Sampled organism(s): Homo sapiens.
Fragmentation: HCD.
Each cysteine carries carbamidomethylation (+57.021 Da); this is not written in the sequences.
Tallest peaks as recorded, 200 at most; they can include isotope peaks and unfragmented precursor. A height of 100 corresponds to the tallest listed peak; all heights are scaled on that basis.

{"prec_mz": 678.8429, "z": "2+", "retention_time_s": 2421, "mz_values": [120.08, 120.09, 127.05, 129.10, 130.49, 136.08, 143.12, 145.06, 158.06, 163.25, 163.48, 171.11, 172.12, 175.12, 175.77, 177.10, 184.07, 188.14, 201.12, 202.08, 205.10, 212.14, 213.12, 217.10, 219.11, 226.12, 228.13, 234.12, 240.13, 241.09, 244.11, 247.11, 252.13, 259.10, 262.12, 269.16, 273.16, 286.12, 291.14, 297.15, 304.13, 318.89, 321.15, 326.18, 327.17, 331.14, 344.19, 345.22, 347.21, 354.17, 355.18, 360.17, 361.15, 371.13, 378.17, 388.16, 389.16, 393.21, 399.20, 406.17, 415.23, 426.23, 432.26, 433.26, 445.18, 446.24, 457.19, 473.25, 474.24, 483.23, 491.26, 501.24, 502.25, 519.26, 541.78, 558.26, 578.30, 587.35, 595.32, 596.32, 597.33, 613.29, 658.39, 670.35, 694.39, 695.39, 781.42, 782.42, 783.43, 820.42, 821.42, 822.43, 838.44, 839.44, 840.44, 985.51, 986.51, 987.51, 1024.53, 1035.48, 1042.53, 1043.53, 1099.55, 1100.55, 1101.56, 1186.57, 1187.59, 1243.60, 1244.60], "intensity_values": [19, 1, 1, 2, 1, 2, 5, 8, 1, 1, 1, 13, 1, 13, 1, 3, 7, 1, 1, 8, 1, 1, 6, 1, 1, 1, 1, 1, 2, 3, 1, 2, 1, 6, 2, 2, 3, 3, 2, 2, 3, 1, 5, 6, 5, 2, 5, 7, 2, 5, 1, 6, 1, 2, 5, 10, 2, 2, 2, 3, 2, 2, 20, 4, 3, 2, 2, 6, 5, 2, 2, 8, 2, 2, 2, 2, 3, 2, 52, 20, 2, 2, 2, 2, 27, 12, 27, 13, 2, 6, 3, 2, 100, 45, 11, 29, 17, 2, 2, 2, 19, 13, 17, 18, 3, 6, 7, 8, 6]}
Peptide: LGSGGFGSVYSGIR
Match confidence: very strong, 99%
Modifications: none | Mass error: -8.9 ppm | Intensity explained: 79% | Protein match: Serine/threonine-protein kinase pim-1 (PIM1, P11309) | Residues: 44-57 | Taxon: Homo sapiens | Observed mass: 1355.671 Da
Labelled peaks: 175.12 is y1, 345.22 is y3, 432.26 is y4, 595.32 is y5, 694.39 is y6, 781.42 is y7, 838.44 is y8, 985.51 is y9, 1042.53 is y10, 1099.55 is y11, 1243.60 is y13, 171.11 is b2, 519.26 is b6, 415.23 is y4-NH3, 578.30 is y5-NH3, 820.42 is y8-H2O, 1024.53 is y10-H2O, 240.13 is b3-H2O, 297.15 is b4-H2O, 354.17 is b5-H2O, 501.24 is b6-H2O, 558.26 is b7-H2O, 143.12 is a2, 491.26 is a6, 127.05 is int. GS-H2O, 145.06 is int. GS, 177.10 is int. GF-CO, 184.07 is int. GSG-H2O, 202.08 is int. GSG, 205.10 is int. GF, 259.10 is int. GSGG, 262.12 is int. GGF, 120.08 is immonium F, 136.08 is immonium Y, 172.12 is b2 isotope, 355.18 is b5-H2O isotope, 433.26 is y4 isotope, 502.25 is b6-H2O isotope, 596.32 is y5 isotope, 597.33 is y5 2nd isotope, 695.39 is y6 isotope, 782.42 is y7 isotope, 839.44 is y8 isotope, 840.44 is y8 2nd isotope, 986.51 is y9 isotope, 987.51 is y9 2nd isotope, 1043.53 is y10 isotope, 1100.55 is y11 isotope, 1101.56 is y11 2nd isotope, 1244.60 is y13 isotope